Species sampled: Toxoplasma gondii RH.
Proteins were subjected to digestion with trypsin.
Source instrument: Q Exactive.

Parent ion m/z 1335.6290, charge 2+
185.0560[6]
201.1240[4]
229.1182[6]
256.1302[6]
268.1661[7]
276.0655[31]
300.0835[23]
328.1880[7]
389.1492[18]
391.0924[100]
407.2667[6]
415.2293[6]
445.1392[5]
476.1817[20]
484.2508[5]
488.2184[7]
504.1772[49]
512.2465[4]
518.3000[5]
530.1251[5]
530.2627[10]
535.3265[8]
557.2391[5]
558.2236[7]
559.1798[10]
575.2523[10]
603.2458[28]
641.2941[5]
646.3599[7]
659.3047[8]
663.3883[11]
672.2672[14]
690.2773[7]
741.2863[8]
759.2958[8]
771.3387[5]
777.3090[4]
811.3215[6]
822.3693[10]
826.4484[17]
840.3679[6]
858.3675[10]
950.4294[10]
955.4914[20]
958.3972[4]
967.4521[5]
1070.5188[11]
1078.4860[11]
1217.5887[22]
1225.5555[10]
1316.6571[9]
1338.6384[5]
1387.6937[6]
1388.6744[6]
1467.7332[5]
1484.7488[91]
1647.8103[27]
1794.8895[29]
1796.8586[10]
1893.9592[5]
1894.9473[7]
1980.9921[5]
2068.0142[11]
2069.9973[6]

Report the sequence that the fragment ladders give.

The precursor ion (m/z 1335.6290, charge 2+) has a neutral mass of 2669.243 Da.

The y-ion series, read from the C-terminus, with a start of 19.018 (water plus a proton):
y? 407.2667: +388.2489 = residues left unassigned
y? 535.3265: +128.0598 = Q
y? 663.3883: +128.0618 = Q
y? 826.4484: +163.0601 = Y
y? 955.4914: +129.0430 = E
y? 1070.5188: +115.0274 = D
y? 1217.5887: +147.0699 = F
y? 1316.6571: +99.0684 = V
y? 1387.6937: +71.0366 = A
y? 1484.7488: +97.0551 = P
y? 1647.8103: +163.0615 = Y
y? 1794.8895: +147.0792 = F
y? 1893.9592: +99.0697 = V
y? 1980.9921: +87.0329 = S
y? 2068.0142: +87.0221 = S
Last y ion to MH+: 602.24 = residues left unassigned

Series: b; read from: N-terminus; start: a proton (1.007):
b2 276.0655: +275.0582 = a mass that would fit C(+57.02) + D
b3 391.0924: +115.0269 = D
b4 504.1772: +113.0848 = L/I
b5 603.2458: +99.0686 = V
b6 690.2773: +87.0315 = S
b7 777.3090: +87.0317 = S

These singly charged ions give only part of the sequence: [275.0582]DLVSSVFYPAVFDEYQQ[388.2489]. Any L could be I.

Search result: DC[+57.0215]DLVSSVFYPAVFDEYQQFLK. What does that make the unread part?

275.0582 = DC[+57.0215] (calculated 275.058)
388.2489 = FLK (calculated 388.247)
Its calculated mass is 2669.236 Da, and the precursor gives 2669.243.

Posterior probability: 0.99
Assigned peaks: 391.0924 (b3) | 1484.7488 (y12) | 504.1772 (b4) | 276.0655 (b2) | 1794.8895 (y14) | 603.2458 (b5) | 1647.8103 (y13) | 1217.5887 (y9) | 955.4914 (y7) | 476.1817 (a4) | 389.1492 (internal C[+57.0215]DL) | 826.4484 (y6) | 672.2672 (b6-H2O) | 1070.5188 (y8) | 663.3883 (y5) | 2068.0142 (y17) | 575.2523 (a5) | 530.2627 (internal PAVFD) | 858.3675 (b8-H2O) | 1316.6571 (y10) | 535.3265 (y4) | 759.2958 (b7-H2O) | 659.3047 (internal PAVFDE) | 690.2773 (b6) | 1894.9473 (y15 M+1) | 328.1880 (internal DLV) | 646.3599 (y5-NH3) | 488.2184 (internal C[+57.0215]DLV) | 268.1661 (internal PAV) | 407.2667 (y3) | 229.1182 (internal DL) | 1387.6937 (y11) | 1467.7332 (y12-NH3) | 1893.9592 (y15) | 1980.9921 (y16) | 518.3000 (y4-NH3) | 777.3090 (b7) | 201.1240 (internal DL-CO)